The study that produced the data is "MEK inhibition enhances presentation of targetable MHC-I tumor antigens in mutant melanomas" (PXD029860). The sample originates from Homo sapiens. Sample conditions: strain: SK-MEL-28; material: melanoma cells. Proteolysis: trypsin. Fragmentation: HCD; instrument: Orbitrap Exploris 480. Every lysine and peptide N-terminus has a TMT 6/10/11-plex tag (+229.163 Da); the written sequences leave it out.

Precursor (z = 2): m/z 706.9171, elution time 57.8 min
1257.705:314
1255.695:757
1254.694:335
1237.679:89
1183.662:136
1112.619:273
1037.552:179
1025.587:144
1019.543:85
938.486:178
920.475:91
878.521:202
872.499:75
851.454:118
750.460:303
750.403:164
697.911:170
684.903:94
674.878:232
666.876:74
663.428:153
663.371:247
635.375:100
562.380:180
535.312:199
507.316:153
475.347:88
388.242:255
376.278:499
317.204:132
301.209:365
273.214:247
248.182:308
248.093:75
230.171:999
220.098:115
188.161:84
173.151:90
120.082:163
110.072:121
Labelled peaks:
ion	m/z
y(1)	376.278
y(2)	475.347
y(3)	562.380
y(4)	663.428
y(5)	750.460
y(6)	878.521
y(7)	1025.587
y(8)	1112.619
b(1)	301.209
b(2)	388.242
b(3)	535.312
b(4)	663.371
b(5)	750.403
b(6)	851.454
b(7)	938.486
b(8)	1037.552
b(7)-18	920.475
b(8)-18	1019.543
a(1)	273.214
a(3)	507.316
a(4)	635.375
precursor-18^2	697.911
immonium F	120.082
intact tag	230.171
Peptide call: ASFQSTSVK
Conf.: almost certain
Mods: only the fixed ones
Molecular formula: C57[13C]8H107N13[15N]2O19
Matched intensity: 65%
Source protein: LIM domain and actin-binding protein 1 (LIMA1, Q9UHB6)
Position in protein: 595-603
Species: Homo sapiens
Observed mass: 1411.820 Da
Cleavage: one end was not made by the enzyme